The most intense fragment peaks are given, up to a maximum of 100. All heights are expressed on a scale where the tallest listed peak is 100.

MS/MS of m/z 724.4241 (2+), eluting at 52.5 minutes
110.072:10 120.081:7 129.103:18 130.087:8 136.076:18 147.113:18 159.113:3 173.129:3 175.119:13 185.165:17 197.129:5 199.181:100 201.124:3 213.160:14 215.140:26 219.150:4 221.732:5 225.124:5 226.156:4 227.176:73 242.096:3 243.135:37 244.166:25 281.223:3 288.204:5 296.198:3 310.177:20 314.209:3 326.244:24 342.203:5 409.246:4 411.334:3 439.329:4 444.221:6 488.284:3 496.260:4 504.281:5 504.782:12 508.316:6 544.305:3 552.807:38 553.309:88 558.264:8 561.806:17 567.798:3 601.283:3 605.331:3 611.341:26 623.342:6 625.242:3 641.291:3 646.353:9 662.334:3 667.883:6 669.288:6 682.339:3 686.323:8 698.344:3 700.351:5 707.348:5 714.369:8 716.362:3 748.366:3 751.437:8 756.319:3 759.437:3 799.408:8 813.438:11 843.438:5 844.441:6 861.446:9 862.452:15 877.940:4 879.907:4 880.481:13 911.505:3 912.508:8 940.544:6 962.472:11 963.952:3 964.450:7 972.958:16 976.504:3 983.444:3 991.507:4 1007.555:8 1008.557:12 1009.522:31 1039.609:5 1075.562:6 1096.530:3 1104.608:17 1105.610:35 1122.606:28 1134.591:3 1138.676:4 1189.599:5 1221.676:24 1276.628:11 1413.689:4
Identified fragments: y(1) at 147.11, y(2) at 310.18, y(3) at 409.25, y(4) at 508.32, y(5) at 623.34, y(6) at 751.44, y(7) at 880.48, y(8) at 1009.52, y(9) at 1122.61, y(9)(2+) at 561.81, y(10) at 1221.68, y(10)(2+) at 611.34, y(11)(2+) at 667.88, b(2) at 227.18, b(3) at 326.24, b(4) at 439.33, b(8) at 940.54, b(9) at 1039.61, b(10) at 1138.68, y(1)-18 at 129.10, y(1)-17 at 130.09, y(5)-18 at 605.33, y(8)-18 at 991.51, y(8)-18(2+) at 496.26, y(9)-18(2+) at 552.81, a(2) at 199.18, a(4) at 411.33, IV-28 internal at 185.17, IV internal at 213.16, IE-28 internal at 215.14, IE-18 internal at 225.12, IE internal at 243.14, VIE internal at 342.20, immonium Y at 136.08
Proposed peptides:
1) LIVIEEKDVVYK	firm, 99%
Mods: none; Chemical formula: C68H114N14O20; Mass error: +0.2 ppm; Cleavages seen: 11 of 11; Source protein: E3 ubiquitin-protein ligase RNF213 (RNF213, Q63HN8); Measured neutral mass: 1446.834 Da; Stretches of unproven order: none
Likely also present: LISVDTEHSNIYLQNGPDR [z=3] - y(1) at 175.12, b(3) at 314.21, y(4) at 444.22, y(5) at 558.26, y(6) at 686.32, y(7) at 799.41, y(8) at 962.47, y(9) at 1075.56, b(10) at 1096.53, y(10) at 1189.60, y(11) at 1276.63, y(12) at 1413.69

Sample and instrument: The sample is from Homo sapiens. The sample: material: kidney tissue; method: LC-MS/MS, Q Exactive HF. Digestion protease: trypsin. Ions fragmented via HCD.